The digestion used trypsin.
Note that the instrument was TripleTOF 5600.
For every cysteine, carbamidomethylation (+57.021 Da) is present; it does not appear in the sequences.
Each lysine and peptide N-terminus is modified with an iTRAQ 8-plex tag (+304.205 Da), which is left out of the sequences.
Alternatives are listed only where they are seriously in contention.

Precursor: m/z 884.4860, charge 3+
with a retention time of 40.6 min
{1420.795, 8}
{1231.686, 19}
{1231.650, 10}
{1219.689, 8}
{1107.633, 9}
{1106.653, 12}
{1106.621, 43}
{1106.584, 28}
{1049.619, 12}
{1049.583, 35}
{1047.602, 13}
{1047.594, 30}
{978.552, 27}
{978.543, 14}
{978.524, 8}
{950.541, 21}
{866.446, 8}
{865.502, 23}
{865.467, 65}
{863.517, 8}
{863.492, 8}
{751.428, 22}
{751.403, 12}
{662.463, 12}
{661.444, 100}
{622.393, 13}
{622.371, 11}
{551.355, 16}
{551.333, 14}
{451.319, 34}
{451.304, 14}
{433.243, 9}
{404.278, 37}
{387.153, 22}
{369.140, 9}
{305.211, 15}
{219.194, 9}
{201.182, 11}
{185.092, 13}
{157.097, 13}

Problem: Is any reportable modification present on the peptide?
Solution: None to report.

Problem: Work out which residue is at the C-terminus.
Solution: K, that is, lysine.

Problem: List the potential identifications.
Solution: VFAENLAGLSNPSPSSDPIK
Confidence: 0.99

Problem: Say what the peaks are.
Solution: y1+ +K (451.319), y3+ +PI (661.444), y5+ +SD (863.517), y6+ +S (950.541), y7+ +P (1047.602), y9+ +PS (1231.686), b1+ +V (404.278), b2+ +F (551.355), b3+ +A (622.393), b4+ +E (751.428), b5+ +N (865.467), b6+ +L (978.552), b7+ +A (1049.583), b8+ +G (1106.621), b9+ +L (1219.689), b11+ +SN (1420.795), PS-CO internal (157.097), PS internal (185.092), PSSD internal (387.153), tag ion (305.211), b8+ isotope (1107.633)

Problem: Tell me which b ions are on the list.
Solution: b1, b2, b3, b4, b5, b6, b7, b8, b9 and b11.

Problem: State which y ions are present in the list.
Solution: y1, y3, y5, y6, y7 and y9.

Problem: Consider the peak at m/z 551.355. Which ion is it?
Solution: At m/z 551.355 the ion is b2+, which denotes the first 2 residues (VF), charge 1+.

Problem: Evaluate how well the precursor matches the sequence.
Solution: Expected m/z 884.4882; deviation -2.5 ppm.